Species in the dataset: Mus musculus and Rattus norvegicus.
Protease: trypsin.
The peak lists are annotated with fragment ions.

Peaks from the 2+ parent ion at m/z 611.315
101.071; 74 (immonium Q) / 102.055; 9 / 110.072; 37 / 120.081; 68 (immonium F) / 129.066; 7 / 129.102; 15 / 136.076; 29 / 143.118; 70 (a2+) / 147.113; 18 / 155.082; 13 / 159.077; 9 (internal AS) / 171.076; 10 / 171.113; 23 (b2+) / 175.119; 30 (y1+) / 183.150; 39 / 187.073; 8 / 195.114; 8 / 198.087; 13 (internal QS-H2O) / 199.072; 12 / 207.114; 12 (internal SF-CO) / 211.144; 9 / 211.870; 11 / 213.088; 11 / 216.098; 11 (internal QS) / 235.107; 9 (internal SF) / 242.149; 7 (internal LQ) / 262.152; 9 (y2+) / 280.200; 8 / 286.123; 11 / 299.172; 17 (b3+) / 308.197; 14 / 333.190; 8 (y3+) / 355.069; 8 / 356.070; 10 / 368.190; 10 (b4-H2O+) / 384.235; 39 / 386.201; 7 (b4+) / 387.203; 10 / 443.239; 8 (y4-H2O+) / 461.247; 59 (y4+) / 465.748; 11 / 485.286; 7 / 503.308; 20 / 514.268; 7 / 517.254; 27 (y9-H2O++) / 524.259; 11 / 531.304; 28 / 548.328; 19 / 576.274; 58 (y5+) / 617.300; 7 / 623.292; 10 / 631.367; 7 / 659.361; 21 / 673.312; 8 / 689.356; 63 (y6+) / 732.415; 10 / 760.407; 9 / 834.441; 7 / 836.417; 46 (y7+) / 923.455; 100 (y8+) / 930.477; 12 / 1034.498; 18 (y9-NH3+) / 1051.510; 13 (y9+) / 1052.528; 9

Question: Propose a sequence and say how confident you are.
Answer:
1. GLQSFLDQASR, secure

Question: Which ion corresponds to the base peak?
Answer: Identity of m/z 923.455: y8+ - the last 8 residues (SFLDQASR), charge 1+.